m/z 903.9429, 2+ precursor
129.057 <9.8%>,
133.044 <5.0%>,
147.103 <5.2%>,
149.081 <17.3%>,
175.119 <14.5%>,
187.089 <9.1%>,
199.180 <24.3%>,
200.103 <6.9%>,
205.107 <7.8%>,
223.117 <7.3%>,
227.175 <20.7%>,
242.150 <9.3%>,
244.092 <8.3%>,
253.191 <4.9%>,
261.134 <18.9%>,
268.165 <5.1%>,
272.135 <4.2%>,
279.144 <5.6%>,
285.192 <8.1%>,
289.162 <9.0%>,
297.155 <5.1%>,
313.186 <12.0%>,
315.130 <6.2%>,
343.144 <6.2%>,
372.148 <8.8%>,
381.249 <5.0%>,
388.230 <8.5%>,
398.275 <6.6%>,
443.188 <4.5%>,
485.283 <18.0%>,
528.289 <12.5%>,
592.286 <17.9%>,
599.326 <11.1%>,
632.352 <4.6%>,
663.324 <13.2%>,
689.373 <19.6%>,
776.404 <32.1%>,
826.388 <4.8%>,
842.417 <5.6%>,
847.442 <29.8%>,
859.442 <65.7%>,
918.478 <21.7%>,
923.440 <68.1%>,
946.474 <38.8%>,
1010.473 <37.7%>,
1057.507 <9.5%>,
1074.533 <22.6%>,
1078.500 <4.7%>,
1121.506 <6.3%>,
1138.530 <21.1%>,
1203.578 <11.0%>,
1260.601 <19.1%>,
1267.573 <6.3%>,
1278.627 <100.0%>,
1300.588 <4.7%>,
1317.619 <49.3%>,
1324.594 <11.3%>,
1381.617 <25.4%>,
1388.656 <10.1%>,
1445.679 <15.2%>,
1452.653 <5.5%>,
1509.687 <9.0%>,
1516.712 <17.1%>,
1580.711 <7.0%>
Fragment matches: 175.119 (y1), 289.162 (y2), 388.230 (y3), 592.286 (y5), 663.324 (y6), 826.388 (y7), 923.440 (y8), 1010.473 (y9), 1138.530 (y10), 1267.573 (y11), 1324.594 (y12), 1381.617 (y13), 1452.653 (y14), 1509.687 (y15), 1580.711 (y16), 227.175 (b2), 272.135 (y2-NH3), 528.289 (y5-CH4SO), 599.326 (y6-CH4SO), 859.442 (y8-CH4SO), 946.474 (y9-CH4SO), 1074.533 (y10-CH4SO), 1121.506 (y10-NH3), 1203.578 (y11-CH4SO), 1260.601 (y12-CH4SO), 1317.619 (y13-CH4SO), 1388.656 (y14-CH4SO), 1445.679 (y15-CH4SO), 1516.712 (y16-CH4SO), 199.180 (a2), 200.103 (internal-AGA), 242.150 (internal-LAG), 244.092 (internal-GGE), 313.186 (internal-LAGA), 315.130 (internal-GEQ), 372.148 (internal-GGEQ)
Candidate: LLAGAGGEQSPYAGM[Oxidation]VNR
How sure: 99%
PTMs: oxidation on M15; Molecular formula: C76H123N23O26S; Calculated monoisotopic mass: 1805.8730 Da; Mass error: -1.0 ppm; Matched intensity: 63%; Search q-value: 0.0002

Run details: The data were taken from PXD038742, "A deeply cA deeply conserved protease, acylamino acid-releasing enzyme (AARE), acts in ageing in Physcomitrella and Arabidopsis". Experimental condition: organism: Physcomitrella patens. Digested with trypsin. The data come from Q Exactive.